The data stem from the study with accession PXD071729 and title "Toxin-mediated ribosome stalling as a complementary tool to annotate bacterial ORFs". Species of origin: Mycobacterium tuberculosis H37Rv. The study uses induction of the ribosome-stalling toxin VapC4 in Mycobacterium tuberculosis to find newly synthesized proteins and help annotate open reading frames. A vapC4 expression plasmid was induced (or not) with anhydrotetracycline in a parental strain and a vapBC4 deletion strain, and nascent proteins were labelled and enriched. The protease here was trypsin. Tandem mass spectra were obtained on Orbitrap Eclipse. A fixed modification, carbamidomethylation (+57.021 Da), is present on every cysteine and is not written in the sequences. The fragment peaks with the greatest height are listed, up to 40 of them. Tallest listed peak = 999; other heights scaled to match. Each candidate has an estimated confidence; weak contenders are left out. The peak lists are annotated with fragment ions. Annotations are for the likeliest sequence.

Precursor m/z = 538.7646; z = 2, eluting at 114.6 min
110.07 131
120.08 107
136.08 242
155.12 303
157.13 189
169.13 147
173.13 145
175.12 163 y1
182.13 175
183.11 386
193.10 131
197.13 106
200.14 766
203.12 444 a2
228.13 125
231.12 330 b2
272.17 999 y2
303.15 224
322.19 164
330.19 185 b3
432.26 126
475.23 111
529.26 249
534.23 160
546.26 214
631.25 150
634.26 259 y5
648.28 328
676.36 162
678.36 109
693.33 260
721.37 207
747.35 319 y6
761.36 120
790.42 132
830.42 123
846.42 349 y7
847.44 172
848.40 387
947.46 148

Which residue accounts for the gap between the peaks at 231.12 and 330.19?
With a residue mass of 99.07, valine (V) matches the gap of 99.07.

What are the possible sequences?
VMVICSDPR 0.99

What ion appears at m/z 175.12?
For m/z 175.12, the assignment is y1: the last residue (R), charge 1+.